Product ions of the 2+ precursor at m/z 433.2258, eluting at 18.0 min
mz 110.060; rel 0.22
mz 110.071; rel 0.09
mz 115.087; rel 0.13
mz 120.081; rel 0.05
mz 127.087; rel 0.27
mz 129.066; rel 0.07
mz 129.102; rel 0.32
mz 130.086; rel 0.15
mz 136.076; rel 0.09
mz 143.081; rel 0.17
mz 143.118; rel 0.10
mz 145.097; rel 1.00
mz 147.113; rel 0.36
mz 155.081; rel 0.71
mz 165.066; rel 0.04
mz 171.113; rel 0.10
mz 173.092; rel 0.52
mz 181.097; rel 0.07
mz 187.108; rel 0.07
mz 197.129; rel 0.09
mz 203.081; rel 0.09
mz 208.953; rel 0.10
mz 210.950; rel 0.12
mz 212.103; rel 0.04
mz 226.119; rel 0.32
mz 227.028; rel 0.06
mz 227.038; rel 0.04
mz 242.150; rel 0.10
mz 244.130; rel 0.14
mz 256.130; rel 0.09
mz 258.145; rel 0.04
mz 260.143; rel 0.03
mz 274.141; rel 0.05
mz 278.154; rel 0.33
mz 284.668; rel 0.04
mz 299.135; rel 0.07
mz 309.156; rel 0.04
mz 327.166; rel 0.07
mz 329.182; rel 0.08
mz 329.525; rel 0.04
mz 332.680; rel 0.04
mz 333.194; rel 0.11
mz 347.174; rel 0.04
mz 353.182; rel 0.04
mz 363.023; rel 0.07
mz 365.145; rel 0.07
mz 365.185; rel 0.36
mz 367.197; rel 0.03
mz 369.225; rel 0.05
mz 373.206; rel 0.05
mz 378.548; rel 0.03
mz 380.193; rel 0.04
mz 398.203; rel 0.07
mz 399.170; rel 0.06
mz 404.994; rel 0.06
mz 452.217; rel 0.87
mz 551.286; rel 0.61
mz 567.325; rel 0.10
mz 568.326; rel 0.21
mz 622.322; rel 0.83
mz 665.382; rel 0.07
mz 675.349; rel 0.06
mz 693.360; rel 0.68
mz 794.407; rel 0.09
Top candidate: ATAAVSSMK
Certainty: near certain
Modifications: none | Molecular formula: C35H64N10O13S | Bond coverage: 8 of 8 | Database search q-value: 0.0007 | From protein: Gamma-adducin (ADD3, Q9UEY8) | Protein's organism: Homo sapiens | Observed mass: 864.437 Da | Order not shown by the fragments: none
Matched peaks: 115.09: int. AA-28, 129.10: y1-18, 130.09: y1-17, 143.08: int. AA, 143.12: int. AV-28, 145.10: a2, 147.11: y1, 155.08: b2-18, 171.11: int. AV, 173.09: b2, 187.11: int. VS, 226.12: b3-18, 242.15: int. AAV, 244.13: b3, 256.13: int. VSS-18, 258.15: int. AVS, 260.14: y2-18, 274.14: int. VSS, 278.15: y2, 329.18: int. AAVS, 347.17: y3-18, 365.19: y3, 452.22: y4, 551.29: y5, 622.32: y6, 675.35: y7-18, 693.36: y7, 794.41: y8

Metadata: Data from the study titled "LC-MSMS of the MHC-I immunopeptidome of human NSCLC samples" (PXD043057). The sample analysed here came from Homo sapiens. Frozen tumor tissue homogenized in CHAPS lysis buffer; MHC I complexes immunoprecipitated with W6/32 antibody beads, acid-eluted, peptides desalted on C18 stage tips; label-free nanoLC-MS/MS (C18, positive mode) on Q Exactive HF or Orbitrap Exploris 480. Protease: none.